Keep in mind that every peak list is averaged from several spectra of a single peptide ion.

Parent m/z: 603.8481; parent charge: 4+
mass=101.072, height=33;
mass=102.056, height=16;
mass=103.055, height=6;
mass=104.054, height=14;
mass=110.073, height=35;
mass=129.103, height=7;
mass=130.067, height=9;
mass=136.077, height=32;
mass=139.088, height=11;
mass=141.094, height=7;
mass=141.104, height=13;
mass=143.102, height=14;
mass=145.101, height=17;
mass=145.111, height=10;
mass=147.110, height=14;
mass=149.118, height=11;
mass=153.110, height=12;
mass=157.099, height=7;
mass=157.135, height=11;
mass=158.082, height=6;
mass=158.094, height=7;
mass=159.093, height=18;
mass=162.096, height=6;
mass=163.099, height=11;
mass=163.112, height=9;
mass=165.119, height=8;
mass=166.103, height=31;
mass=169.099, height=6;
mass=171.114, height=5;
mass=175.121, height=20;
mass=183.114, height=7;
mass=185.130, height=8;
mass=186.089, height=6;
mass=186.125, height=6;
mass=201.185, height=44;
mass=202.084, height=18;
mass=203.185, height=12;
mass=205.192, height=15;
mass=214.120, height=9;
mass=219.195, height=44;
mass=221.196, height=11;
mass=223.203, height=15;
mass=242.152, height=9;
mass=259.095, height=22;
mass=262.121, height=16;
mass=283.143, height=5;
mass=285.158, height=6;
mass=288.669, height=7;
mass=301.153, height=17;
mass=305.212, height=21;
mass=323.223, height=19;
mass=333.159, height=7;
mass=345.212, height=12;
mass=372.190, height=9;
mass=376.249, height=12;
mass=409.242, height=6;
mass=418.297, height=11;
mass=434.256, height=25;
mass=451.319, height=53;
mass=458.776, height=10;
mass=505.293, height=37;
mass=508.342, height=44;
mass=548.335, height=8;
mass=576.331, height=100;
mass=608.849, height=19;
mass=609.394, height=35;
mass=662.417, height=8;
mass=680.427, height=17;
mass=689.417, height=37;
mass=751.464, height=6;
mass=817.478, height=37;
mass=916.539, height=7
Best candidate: (+304.21)-EAAIQVSNVAIFNAATGK(+304.21) - very strong
Modifications: an iTRAQ 8-plex tag on the N-terminus and an iTRAQ 8-plex tag on K18 | Theoretical neutral mass: 2411.3634 Da | Matched intensity: 43% | Bond coverage: 11 of 17 | From protein: Large ribosomal subunit protein uL24 (rplX, P60624) | Order taken from the database: S7-N13
Annotation: 576.331 b3 | 451.319 y1 | 508.342 y2 | 505.293 b2 | 817.478 b5 | 689.417 b4 | 609.394 y3 | 101.072 imm Q | 434.256 b1 | 305.212 tag ion | 301.153 internal-VSN | 680.427 y4 | 102.056 imm E | 372.190 internal-SNVA | 548.335 a3 | 662.417 y4-H2O | 333.159 internal-FNA | 916.539 b6 | 285.158 internal-NVA | 751.464 y5 | 283.143 internal-VSN-H2O

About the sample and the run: The sample comes from Escherichia coli. Method used for fragmentation: HCD.